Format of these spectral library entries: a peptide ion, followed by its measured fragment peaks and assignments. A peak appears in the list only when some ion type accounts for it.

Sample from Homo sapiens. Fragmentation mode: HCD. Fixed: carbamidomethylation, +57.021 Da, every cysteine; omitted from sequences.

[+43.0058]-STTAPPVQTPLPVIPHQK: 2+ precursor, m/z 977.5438
110.0721 5 Imm-H, 169.1345 4 int(PV-CO), 195.1133 4 int(PP), 197.1298 5 int(PV), 207.1248 8 int(PH-CO), 214.0833 8 b(2)-H2O
235.1199 24 int(PH), 258.1459 6 y(2)-NH3, 275.1724 15 y(2), 294.1827 21 int(PPV), 315.1314 67 b(3)-H2O, 325.1889 8 int(PVQ)
333.1417 12 b(3), 363.1794 15 int(PHQ), 386.1684 40 b(4)-H2O, 404.1816 4 b(4), 412.2323 14 y(3), 422.2412 29 int(PPVQ)
491.2730 8 y(4)-H2O, 509.2856 100 y(4), 520.3505 5 int(PLPVI), 523.2893 32 int(PPVQT), 622.3718 10 y(5), 636.3721 5 int(PVQTPL)
766.9542 7 y(14)-H2O++, 775.9606 75 y(14)++, 818.4927 24 y(7), 1028.6299 33 y(9), 1129.6781 11 y(10), 1240.7053 4 y(11)-NH3
1257.7345 5 y(11), 1453.8617 13 y(13), 1550.9100 37 y(14)
P(correct): 99%